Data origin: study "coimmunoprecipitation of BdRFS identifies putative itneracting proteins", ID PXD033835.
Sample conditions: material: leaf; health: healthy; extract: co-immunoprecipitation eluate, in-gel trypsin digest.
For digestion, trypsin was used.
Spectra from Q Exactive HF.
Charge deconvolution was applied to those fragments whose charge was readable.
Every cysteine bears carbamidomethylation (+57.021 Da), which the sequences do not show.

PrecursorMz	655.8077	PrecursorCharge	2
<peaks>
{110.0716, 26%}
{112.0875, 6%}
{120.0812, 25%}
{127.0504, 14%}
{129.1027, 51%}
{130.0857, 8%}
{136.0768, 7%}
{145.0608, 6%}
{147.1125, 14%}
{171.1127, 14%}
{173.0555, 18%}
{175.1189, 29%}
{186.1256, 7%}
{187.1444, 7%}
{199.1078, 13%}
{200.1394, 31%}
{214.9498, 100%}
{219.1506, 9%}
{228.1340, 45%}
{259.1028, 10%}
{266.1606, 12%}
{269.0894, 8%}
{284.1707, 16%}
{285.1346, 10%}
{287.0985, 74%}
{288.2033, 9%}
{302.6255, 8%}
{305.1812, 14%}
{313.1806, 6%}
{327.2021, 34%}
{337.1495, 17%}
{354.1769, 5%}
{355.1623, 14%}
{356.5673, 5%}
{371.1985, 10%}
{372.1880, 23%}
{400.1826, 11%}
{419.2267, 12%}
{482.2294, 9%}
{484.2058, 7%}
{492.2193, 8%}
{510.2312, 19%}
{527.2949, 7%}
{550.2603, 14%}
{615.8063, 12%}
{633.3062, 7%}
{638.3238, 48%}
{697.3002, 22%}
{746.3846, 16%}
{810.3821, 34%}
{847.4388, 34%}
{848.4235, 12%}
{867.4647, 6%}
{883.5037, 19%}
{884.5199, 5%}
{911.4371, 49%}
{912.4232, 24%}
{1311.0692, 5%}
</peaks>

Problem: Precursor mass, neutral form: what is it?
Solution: 1309.601 Da, obtained as 2 × (m/z − 1.00728).

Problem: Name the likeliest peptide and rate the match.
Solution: GDNITLM(ox)MNTGK
Posterior probability: 0.95

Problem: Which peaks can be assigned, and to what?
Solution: 287.0985 -> b3 | 129.1027 -> y1-H2O | 911.4371 -> y8 | 847.4388 -> y8-CH4SO | 810.3821 -> y7 | 372.1880 -> a4 | 697.3002 -> y6 | 173.0555 -> b2 | 746.3846 -> y7-CH4SO | 550.2603 -> y5 | 147.1125 -> y1 | 305.1812 -> y3 | 419.2267 -> y4 | 400.1826 -> b4 | 259.1028 -> a3 | 130.0857 -> y1-NH3 | 269.0894 -> b3-H2O | 186.1256 -> y2-H2O | 633.3062 -> y6-CH4SO | 484.2058 -> b5-NH3 | 145.0608 -> a2

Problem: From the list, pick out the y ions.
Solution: y1, y3, y4, y5, y6, y7 and y8.

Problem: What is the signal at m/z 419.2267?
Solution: m/z: 419.2267 | Ion: y4 | Description: the last 4 residues (NTGK), charge 1+

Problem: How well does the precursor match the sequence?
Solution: +0.2 ppm, based on a calculated m/z of 655.8076.

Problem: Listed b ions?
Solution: b2, b3 and b4.